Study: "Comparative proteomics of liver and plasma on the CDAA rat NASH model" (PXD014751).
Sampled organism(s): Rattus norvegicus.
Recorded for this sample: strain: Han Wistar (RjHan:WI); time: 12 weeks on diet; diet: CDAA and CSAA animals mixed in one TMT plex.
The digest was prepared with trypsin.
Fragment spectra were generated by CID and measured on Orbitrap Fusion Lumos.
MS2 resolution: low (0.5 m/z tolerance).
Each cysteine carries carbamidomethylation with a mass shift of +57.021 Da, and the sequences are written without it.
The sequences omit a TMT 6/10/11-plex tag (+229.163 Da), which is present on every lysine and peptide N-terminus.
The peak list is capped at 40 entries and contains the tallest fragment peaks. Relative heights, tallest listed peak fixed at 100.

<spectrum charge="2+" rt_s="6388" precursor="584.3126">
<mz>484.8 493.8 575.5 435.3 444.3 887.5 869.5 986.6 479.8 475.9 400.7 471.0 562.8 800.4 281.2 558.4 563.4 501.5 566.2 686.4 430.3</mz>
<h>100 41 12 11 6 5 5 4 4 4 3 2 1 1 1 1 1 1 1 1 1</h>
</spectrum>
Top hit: TVQQNSVY - fairly confident, 90%
PTMs: only the fixed ones; Intensity explained: 15%; Bonds covered: 5 of 7; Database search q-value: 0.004; Measured neutral mass: 1166.611 Da; Cleavage: one end was not made by the enzyme
Fragment matches:
parent-H2O 2+: 575.5
b6: 887.5
b6-H2O: 869.5
b7: 986.6
y2: 281.2
b3: 558.4
b4: 686.4
b2: 430.3